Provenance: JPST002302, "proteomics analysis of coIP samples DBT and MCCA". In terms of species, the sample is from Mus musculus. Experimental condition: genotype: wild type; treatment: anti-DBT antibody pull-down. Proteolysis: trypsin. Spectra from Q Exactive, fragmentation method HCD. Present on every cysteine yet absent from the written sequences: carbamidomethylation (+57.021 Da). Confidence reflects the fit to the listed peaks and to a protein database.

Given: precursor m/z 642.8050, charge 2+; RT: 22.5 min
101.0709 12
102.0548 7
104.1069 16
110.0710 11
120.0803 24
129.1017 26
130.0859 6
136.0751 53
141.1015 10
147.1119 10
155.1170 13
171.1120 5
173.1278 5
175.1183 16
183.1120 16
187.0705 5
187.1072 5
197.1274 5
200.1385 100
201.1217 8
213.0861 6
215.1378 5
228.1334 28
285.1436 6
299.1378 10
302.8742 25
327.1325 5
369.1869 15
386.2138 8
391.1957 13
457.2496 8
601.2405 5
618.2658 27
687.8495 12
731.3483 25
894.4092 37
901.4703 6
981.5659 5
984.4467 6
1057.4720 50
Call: NIYYLCAPN(deam)R
Confidence: doubtful
Measured neutral mass: 1283.595 Da
Fragment ions: Imm-Y = 136.0751, y(1)+ = 175.1183, a(2)+ = 200.1385, int(PN(deam)) = 213.0861, b(2)+ = 228.1334, int(YY-CO) = 299.1378, int(YY) = 327.1325, y(3)-H2O+ = 369.1869, b(3)+ = 391.1957, y(5)-NH3+ = 601.2405, y(5)+ = 618.2658, y(6)+ = 731.3483, y(7)+ = 894.4092, y(8)+ = 1057.4720